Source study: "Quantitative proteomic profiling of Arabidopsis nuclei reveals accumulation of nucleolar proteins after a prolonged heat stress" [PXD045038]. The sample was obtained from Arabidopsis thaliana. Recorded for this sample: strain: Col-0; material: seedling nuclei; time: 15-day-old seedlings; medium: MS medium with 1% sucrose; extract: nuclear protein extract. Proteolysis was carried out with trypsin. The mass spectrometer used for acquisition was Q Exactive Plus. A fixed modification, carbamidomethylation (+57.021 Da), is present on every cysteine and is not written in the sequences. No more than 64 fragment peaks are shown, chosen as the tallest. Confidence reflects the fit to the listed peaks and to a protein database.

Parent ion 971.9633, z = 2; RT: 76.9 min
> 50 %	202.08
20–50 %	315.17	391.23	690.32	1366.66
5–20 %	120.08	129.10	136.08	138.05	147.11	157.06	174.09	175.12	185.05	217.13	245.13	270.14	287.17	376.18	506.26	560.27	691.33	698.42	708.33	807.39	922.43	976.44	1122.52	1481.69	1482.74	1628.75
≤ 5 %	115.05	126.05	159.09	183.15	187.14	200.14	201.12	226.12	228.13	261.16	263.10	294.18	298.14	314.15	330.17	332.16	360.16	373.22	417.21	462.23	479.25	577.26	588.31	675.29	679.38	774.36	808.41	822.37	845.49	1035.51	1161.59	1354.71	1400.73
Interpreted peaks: y1 +K = 147.11; y2 +F = 294.18; y3 +P = 391.23; y4 +D = 506.26; y5 +W[+15.9949] = 708.33; y6 +V = 807.39; y7 +D = 922.43; y8 +L = 1035.51; y11 +PFS = 1366.66; y12 +D = 1481.69; y13 +F = 1628.75; b2 +SN = 202.08; b3 +I = 315.17; b4 +F = 462.23; b5 +D = 577.26; y1-H2O = 129.10; y3-H2O = 373.22; y5-H2O = 690.32; b2-NH3 = 185.05; b3-NH3 = 298.14; a2 = 174.09; a3 = 287.17; internal-NI-CO = 200.14; internal-SL = 201.12; internal-PF-CO = 217.13; internal-NI = 228.13; internal-PF = 245.13; internal-IF = 261.16; internal-FD = 263.10; internal-PFS-H2O = 314.15; internal-PFS = 332.16; internal-FDP = 360.16; internal-IFD = 376.18; imm(F) = 120.08; imm(W) = 159.09
Rank 1: SNIFDPFSLDVW[+15.9949]DPFK
Confidence: 90%
Mods: oxidation on W12 | Chemical formula: C93H127N19O27 | Monoisotopic mass: 1941.9149 Da | Precursor error: -1.5 ppm | Matched intensity: 74% | Cleavages seen: 12 of 15 | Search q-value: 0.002 | From protein: 17.6 kDa class I heat shock protein 2 (HSP17.6B, Q9ZW31) | Protein's organism: Arabidopsis thaliana